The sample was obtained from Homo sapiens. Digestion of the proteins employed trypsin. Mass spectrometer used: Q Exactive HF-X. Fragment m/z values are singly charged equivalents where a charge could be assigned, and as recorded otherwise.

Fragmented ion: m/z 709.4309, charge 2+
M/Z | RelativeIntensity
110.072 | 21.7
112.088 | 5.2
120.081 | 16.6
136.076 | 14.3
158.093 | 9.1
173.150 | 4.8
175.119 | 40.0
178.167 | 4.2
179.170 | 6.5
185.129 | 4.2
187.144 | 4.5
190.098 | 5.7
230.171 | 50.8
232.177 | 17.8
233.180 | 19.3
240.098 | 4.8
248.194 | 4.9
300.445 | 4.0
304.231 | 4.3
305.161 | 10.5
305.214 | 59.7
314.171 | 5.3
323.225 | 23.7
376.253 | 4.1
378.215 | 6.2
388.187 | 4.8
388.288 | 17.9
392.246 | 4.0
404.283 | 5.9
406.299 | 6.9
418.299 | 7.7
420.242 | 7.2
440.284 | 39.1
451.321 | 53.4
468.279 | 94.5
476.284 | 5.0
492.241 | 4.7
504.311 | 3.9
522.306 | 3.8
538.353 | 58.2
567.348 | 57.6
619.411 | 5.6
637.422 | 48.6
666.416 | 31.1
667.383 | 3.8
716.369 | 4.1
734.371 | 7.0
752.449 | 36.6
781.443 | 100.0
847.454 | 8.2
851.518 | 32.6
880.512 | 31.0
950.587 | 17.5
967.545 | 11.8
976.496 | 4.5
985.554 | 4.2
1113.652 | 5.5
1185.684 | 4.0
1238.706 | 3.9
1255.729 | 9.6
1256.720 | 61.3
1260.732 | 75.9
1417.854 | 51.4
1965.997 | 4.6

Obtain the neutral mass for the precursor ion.
Computed: 1416.847 Da. Method: (m/z − 1.00728) × 2.

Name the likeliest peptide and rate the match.
- [+304.2071]-YVVDVSK[+304.2071] (almost certain)

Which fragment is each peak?
451.321 y1; 538.353 y2; 637.422 y3; 752.449 y4; 851.518 y5; 950.587 y6; 468.279 b1; 567.348 b2; 666.416 b3; 781.443 b4; 880.512 b5; 967.545 b6; 619.411 y3-H2O; 440.284 a1; 1417.854 p; 314.171 int VVD; 136.076 imm. Y; 305.214 cleaved tag

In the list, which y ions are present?
y1, y2, y3, y4, y5 and y6.